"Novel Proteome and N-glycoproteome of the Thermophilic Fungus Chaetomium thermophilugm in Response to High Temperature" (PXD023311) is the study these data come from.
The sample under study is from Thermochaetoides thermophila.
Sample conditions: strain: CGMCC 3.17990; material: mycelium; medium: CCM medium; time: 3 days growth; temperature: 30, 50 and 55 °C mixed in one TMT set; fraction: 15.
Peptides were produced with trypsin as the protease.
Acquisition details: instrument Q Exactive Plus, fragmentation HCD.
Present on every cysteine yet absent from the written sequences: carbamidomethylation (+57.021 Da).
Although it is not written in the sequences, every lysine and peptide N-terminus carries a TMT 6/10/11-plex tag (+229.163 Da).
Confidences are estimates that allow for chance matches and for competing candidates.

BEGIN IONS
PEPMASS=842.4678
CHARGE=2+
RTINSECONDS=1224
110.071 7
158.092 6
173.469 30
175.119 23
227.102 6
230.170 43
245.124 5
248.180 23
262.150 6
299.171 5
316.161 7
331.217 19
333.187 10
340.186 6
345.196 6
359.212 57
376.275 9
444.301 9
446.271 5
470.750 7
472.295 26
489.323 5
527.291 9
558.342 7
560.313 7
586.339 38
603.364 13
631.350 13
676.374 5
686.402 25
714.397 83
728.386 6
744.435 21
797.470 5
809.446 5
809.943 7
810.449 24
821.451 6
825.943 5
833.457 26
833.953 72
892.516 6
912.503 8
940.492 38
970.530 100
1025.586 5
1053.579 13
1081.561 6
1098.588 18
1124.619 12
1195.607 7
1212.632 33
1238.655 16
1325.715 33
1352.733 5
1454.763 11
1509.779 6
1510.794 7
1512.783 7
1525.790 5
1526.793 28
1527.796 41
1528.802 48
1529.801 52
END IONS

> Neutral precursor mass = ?
Mass (neutral) 1682.921 Da, computed as (m/z − 1.00728) × 2.

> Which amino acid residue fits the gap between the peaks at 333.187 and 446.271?
Measured gap 113.084 versus residue mass 113.084: a match to leucine or isoleucine (L/I).

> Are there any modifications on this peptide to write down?
None to report.

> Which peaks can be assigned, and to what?
y1 +R = 175.12, y2 +S = 262.15, y3 +A = 333.19, y4 +I = 446.27, y5 +N = 560.31, y6 +A = 631.35, y7 +I = 744.44, y9 +PE = 970.53, y10 +Q = 1098.59, y11 +N = 1212.63, y12 +L = 1325.72, b1 +E = 359.21, b2 +L = 472.30, b3 +N = 586.34, b4 +Q = 714.40, b6 +PE = 940.49, b7 +I = 1053.58, b8 +A = 1124.62, b9 +N = 1238.66, y1-NH3 = 158.09, y2-NH3 = 245.12, y3-NH3 = 316.16, y10-NH3 = 1081.56, y11-NH3 = 1195.61, a1 = 331.22, a2 = 444.30, a3 = 558.34, a4 = 686.40, a6 = 912.50, a7 = 1025.59, precursor-H2O^2 = 833.46, precursor-NH3^2 = 833.95, PE internal = 227.10, IAN internal = 299.17, PEI internal = 340.19, whole tag = 230.17

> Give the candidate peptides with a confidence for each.
ELNQPEIANIASR - 99%

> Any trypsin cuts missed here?
None present.

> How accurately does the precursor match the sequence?
That is an error of +3.3 ppm, since the calculated m/z is 842.4650.